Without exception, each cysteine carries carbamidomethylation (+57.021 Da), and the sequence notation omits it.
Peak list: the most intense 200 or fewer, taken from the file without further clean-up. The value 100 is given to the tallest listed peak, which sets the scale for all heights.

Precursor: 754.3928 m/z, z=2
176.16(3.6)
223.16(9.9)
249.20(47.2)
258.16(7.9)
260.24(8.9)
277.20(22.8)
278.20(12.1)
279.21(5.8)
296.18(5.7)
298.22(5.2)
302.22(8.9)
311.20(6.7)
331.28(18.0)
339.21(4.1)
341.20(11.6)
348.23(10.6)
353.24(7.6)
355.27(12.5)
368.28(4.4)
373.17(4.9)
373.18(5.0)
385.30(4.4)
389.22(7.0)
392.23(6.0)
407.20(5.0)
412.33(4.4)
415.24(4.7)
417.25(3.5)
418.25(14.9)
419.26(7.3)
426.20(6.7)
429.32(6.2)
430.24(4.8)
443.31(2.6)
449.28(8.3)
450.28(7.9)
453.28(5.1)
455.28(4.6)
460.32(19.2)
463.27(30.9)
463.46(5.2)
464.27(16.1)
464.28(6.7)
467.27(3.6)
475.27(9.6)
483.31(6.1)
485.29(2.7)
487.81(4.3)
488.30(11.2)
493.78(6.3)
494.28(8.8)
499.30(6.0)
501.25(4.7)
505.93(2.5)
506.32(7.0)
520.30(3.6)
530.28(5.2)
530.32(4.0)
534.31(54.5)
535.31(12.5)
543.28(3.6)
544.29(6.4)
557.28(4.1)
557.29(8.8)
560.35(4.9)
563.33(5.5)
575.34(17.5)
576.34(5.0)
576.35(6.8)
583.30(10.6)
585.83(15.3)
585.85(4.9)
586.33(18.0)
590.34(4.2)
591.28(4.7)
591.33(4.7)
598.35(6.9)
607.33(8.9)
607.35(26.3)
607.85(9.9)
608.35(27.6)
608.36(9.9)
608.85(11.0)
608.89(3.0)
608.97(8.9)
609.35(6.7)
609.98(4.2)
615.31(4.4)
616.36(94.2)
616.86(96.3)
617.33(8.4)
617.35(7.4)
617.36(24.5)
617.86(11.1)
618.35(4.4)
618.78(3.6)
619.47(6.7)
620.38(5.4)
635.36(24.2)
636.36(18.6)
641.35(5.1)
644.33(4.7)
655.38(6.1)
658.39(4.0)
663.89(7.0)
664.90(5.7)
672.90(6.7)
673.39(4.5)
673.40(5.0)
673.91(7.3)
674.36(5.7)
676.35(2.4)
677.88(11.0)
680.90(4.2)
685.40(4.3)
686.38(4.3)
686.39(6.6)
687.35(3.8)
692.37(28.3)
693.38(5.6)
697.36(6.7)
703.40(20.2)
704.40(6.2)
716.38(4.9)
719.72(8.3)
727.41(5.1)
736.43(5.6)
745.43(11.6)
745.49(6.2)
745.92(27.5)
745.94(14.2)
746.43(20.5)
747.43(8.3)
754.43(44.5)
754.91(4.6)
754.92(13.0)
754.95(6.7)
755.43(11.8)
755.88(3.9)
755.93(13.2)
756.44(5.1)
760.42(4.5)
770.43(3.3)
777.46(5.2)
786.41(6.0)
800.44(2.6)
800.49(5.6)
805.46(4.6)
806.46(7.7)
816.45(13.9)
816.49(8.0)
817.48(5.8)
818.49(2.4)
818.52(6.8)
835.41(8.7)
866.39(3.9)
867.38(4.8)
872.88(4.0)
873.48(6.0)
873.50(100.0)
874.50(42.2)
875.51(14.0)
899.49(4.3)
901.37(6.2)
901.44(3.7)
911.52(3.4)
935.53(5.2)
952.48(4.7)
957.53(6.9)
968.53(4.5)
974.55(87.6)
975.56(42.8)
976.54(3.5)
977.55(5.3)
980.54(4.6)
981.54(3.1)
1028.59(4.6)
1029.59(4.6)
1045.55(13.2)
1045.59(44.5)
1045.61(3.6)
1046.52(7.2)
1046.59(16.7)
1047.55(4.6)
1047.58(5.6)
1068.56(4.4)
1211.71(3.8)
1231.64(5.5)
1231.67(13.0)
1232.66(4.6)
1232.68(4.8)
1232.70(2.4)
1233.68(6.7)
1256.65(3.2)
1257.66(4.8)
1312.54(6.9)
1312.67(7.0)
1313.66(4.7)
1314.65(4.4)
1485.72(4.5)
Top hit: YLWATGLQDEALK - 99%
Theoretical neutral mass: 1506.7718 Da | Mass error: -0.5 ppm | Source protein: Serine/threonine-protein kinase TOR2 (TOR2, P32600) | Position in protein: 1660-1672
Labelled peaks:
249.20	a2
260.24	y2
277.20	b2
331.28	y3
443.31	y4-NH3
460.32	y4
463.27	b3
506.32	a4
534.31	b4
535.31	b4+i
557.29	y5-H2O
575.34	y5
576.34	y5+i
607.35	a5
616.36	y11^2
635.36	b5
674.36	b6-H2O
685.40	y6-H2O
686.39	y6-NH3
687.35	y6-NH3+i
692.37	b6
693.38	b6+i
703.40	y6
704.40	y6+i
745.43	precursor-H2O^2
805.46	b7
816.45	y7
873.50	y8
874.50	y8+i
957.53	y9-NH3
974.55	y9
975.56	y9+i
1028.59	y10-NH3
1045.59	y10
1231.67	y11
1232.66	y11+i

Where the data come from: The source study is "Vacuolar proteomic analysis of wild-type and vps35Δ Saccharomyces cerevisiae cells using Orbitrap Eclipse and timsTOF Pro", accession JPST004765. Species of origin: Saccharomyces cerevisiae. Sample details: strain: BY4741; material: isolated vacuoles; genotype: vps35 deletion; time: stationary phase. The peptides result from digestion with trypsin. The fragment scans are low resolution (about ±0.5 m/z).